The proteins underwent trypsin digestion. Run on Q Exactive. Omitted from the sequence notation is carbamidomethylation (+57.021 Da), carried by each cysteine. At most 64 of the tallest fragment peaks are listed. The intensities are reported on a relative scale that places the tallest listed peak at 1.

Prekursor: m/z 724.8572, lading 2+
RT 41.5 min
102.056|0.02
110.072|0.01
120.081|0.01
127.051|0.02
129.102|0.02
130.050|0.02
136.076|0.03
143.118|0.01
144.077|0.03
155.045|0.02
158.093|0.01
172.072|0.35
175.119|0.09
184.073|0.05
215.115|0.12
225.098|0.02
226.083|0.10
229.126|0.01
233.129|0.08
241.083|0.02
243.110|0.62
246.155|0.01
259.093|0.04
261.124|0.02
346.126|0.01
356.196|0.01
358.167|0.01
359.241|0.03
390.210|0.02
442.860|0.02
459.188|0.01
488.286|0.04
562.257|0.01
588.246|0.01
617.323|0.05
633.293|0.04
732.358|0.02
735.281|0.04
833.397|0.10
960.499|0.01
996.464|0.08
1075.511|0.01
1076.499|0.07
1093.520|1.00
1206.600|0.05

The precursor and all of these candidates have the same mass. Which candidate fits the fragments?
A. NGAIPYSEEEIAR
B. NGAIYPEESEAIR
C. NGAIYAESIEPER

A = NGAIPYSEEEIAR. Per candidate, the matched b and y ions number 12 for A, 9 for B and 6 for C.

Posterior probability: 99%
Ion assignments:
* 175.12 = y1 +R
* 246.16 = y2 +A
* 359.24 = y3 +I
* 488.29 = y4 +E
* 617.32 = y5 +E
* 833.40 = y7 +SE
* 996.46 = y8 +Y
* 1093.52 = y9 +P
* 1206.60 = y10 +I
* 172.07 = b2 +NG
* 243.11 = b3 +A
* 356.20 = b4 +I
* 158.09 = y1-17
* 229.13 = y2-17
* 1075.51 = y9-18
* 1076.50 = y9-17
* 155.05 = b2-17
* 225.10 = b3-18
* 226.08 = b3-17
* 144.08 = a2
* 215.12 = a3
* 233.13 = int. PY-28
* 241.08 = int. EE-18
* 259.09 = int. EE
* 261.12 = int. PY
* 346.13 = int. SEE
* 735.28 = int. PYSEEE
* 102.06 = immonium E
* 136.08 = immonium Y